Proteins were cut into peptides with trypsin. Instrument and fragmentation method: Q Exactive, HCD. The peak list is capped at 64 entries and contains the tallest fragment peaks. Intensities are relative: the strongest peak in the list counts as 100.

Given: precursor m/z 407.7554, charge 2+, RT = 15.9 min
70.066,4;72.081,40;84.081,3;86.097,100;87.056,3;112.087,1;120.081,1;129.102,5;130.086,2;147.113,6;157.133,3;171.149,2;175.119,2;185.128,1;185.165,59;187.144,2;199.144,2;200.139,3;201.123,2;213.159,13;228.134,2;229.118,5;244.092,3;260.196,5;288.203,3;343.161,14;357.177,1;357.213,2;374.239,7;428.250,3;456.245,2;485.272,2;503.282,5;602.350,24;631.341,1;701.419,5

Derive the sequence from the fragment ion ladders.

The precursor ion (m/z 407.7554, charge 2+) has a neutral mass of 813.496 Da.

Reading the y ions from the C-terminus, with water plus a proton (19.018) as the start:
y1 147.113: +128.095 = K
y2 260.196: +113.083 = L/I
y3 374.239: +114.043 = N
y4 503.282: +129.043 = E
y5 602.350: +99.068 = V
y6 701.419: +99.069 = V
The gap from the last y ion to the whole peptide (MH+) is 113.08, which corresponds to L/I

matched_peptide = LVVENLK; calculated_mass = 813.496 Da. The masses do not tell L from I, so that choice is not read from the ladders.

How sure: high, 99%
Ions assigned: Imm-V at 72.081; Imm-K-NH3 at 84.081; Imm-L/I at 86.097; Imm-N at 87.056; y1-H2O at 129.102; y1-NH3 at 130.086; y1 at 147.113; internal-VV-CO at 171.149; a2 at 185.165; internal-VV at 199.144; internal-NL-CO at 200.139; internal-VE-CO at 201.123; b2 at 213.159; internal-NL at 228.134; internal-VE at 229.118; internal-EN at 244.092; y2 at 260.196; internal-VEN at 343.161; internal-ENL at 357.177; y3-NH3 at 357.213; y3 at 374.239; internal-VENL at 456.245; y4-H2O at 485.272; y4 at 503.282; y5 at 602.350; y6 at 701.419